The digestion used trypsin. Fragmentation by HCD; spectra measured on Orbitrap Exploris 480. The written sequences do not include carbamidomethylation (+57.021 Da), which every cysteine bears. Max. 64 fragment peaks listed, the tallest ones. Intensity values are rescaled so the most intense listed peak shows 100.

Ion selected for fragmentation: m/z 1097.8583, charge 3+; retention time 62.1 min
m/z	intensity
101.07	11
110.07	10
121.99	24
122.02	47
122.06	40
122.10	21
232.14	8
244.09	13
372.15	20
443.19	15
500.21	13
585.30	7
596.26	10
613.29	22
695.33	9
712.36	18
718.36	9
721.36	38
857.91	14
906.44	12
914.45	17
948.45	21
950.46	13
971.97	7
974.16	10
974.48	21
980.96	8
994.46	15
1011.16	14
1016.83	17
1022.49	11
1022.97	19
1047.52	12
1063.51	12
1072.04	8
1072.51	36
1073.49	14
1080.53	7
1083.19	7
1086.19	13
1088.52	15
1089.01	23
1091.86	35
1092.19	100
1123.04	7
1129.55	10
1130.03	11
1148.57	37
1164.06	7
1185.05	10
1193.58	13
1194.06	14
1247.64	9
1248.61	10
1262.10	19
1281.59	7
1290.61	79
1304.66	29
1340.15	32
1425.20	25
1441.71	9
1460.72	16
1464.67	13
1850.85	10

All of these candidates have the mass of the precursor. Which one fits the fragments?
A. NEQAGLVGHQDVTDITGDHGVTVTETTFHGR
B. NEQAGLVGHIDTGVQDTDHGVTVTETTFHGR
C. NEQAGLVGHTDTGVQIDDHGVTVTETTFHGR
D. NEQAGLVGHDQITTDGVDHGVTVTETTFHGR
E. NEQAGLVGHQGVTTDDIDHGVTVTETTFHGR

Answer: A
Looking at matched b and y ions, we get 35 for A, 27 for B, 27 for C, 29 for D and 29 for E.

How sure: 0.99
What each peak is: 1092.19 [p-NH3+++], 1290.61 [y24++], 721.36 [y13++], 1148.57 [y10], 1072.51 [b21++], 1091.86 [p-H2O+++], 1340.15 [y25++], 1304.66 [y12], 1425.20 [y27++], 613.29 [b6], 948.45 [y8], 372.15 [b3], 1022.97 [b20++], 1262.10 [y23++], 712.36 [b7], 914.45 [y17++], 1016.83 [y29+++], 1460.72 [y28++], 443.19 [b4], 994.46 [b19++], 857.91 [y16++], 244.09 [b2], 1464.67 [b14], 1193.58 [y22++], 500.21 [b5], 1063.51 [b21-H2O++], 1047.52 [y9], 906.44 [b9], 1022.49 [y19++], 101.07 [immonium Q], 1248.61 [b12], 596.26 [b6-NH3], 1129.55 [y21++], 1185.05 [y22-NH3++], 110.07 [immonium H], 1850.85 [b18], 695.33 [b7-NH3], 1247.64 [y11], 1441.71 [y13], 718.36 [y6], 232.14 [y2], 1072.04 [y20++], 1281.59 [y24-H2O++], 585.30 [a6], 1164.06 [b23-NH3++], 1123.04 [b22++], 971.97 [y18++]